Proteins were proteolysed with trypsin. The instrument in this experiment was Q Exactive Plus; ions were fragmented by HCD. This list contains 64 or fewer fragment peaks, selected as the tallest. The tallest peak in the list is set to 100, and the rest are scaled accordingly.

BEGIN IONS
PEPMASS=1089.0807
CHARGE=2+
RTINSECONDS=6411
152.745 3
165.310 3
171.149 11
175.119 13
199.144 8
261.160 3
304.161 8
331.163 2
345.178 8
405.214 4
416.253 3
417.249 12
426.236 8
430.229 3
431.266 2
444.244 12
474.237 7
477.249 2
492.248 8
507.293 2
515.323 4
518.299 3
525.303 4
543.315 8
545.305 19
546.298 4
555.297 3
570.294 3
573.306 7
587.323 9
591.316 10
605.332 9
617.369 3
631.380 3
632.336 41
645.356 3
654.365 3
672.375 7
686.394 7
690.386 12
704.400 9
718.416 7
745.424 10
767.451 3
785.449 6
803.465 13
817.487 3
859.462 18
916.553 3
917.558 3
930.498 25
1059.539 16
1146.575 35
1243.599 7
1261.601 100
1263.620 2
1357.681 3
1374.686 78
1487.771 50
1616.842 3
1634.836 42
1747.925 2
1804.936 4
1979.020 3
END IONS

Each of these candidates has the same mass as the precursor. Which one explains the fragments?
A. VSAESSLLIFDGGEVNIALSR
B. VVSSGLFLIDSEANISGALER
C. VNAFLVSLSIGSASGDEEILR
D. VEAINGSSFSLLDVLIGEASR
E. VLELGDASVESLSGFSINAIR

Option B, VVSSGLFLIDSEANISGALER.

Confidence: 0.99
Assignments:
- 175.119: y1+
- 304.161: y2+
- 417.249: y3+
- 545.305: y5+
- 632.336: y6+
- 745.424: y7+
- 859.462: y8+
- 930.498: y9+
- 1059.539: y10+
- 1146.575: y11+
- 1261.601: y12+
- 1374.686: y13+
- 1487.771: y14+
- 1634.836: y15+
- 1747.925: y16+
- 1804.936: y17+
- 1979.020: y19+
- 199.144: b2+
- 430.229: b5+
- 543.315: b6+
- 690.386: b7+
- 803.465: b8+
- 916.553: b9+
- 1243.599: y12-H2O+
- 1616.842: y15-H2O+
- 525.303: b6-H2O+
- 672.375: b7-H2O+
- 785.449: b8-H2O+
- 171.149: a2+
- 515.323: a6+
- 261.160: int. LF
- 331.163: int. VSSG
- 345.178: int. SSGL
- 405.214: int. SGLF
- 431.266: int. GLFL
- 917.558: b9+ 13C